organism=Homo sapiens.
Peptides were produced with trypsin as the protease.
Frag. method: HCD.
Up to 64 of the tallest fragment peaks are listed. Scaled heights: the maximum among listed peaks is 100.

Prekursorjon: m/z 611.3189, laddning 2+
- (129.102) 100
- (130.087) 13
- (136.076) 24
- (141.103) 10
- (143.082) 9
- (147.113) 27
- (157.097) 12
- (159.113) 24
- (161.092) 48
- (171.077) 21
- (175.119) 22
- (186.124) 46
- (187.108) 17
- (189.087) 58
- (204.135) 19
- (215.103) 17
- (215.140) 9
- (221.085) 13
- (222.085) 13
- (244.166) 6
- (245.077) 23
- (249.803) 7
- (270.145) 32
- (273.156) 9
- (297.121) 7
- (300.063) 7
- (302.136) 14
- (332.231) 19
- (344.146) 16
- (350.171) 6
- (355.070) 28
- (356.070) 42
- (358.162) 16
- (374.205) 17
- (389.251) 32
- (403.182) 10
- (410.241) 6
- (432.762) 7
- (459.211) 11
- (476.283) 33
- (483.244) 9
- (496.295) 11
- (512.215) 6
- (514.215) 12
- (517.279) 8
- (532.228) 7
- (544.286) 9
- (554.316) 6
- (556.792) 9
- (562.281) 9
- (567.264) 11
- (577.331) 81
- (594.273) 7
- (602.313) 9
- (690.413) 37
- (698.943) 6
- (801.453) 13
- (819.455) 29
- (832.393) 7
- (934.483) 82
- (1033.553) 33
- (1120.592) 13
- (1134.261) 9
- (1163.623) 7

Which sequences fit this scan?
1. TSVDEITSGKGK: 0.99

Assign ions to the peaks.
y1-18 = 129.102, y1-17 = 130.087, y1 = 147.113, a2 = 161.092, b2-18 = 171.077, y2-18 = 186.124, y2-17 = 187.108, b2 = 189.087, y2 = 204.135, internal VD = 215.103, internal IT = 215.140, internal DE = 245.077, b3-18 = 270.145, internal SGK = 273.156, internal SVD = 302.136, y3 = 332.231, internal VDE = 344.146, internal DEI = 358.162, internal TSGK = 374.205, y4 = 389.251, b4 = 403.182, internal DEIT = 459.211, y5 = 476.283, b5-18 = 514.215, y10^2+ = 517.279, b5 = 532.228, y6 = 577.331, parent-18^2+ = 602.313, y7 = 690.413, y8-18 = 801.453, y8 = 819.455, y9 = 934.483, y10 = 1033.553, y11 = 1120.592